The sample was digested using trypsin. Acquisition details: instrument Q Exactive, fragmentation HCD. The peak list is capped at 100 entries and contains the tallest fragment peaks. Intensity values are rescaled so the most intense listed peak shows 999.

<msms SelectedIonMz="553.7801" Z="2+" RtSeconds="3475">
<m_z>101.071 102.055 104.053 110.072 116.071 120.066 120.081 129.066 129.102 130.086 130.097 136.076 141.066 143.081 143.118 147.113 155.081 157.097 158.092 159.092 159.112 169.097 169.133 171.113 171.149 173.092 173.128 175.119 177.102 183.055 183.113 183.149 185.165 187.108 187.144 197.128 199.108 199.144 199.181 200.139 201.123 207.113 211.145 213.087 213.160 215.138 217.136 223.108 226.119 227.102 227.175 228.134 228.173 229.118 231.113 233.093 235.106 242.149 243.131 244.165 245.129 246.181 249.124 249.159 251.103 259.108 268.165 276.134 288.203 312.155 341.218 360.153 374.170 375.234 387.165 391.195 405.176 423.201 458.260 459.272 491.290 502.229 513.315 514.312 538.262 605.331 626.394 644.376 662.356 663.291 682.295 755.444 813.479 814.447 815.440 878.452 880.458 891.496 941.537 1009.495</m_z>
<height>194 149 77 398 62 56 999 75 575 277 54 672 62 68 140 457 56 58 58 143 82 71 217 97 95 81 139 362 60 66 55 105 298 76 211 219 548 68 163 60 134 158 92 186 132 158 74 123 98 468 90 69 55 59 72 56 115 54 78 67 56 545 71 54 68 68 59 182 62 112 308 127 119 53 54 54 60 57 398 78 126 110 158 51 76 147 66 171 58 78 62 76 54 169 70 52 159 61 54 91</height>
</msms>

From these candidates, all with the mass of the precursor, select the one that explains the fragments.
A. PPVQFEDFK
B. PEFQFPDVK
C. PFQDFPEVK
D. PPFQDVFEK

Answer: B
Matched b and y ions stand at 2 for A, 9 for B, 4 for C and 2 for D.

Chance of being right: 99%
Identified fragments:
* 120.081 = immonium F
* 129.102 = y1-H2O
* 199.108 = a2
* 246.181 = y2
* 227.102 = b2
* 147.113 = y1
* 458.260 = y4
* 130.086 = y1-NH3
* 101.071 = immonium Q
* 880.458 = y7
* 102.055 = immonium E
* 605.331 = y5
* 360.153 = int(FPD)
* 374.170 = b3
* 312.155 = int(PDV)
* 502.229 = b4
* 1009.495 = y8
* 405.176 = int(EFQ)
* 423.201 = int(FQF)
* 228.173 = y2-H2O
* 387.165 = int(EFQ-H2O)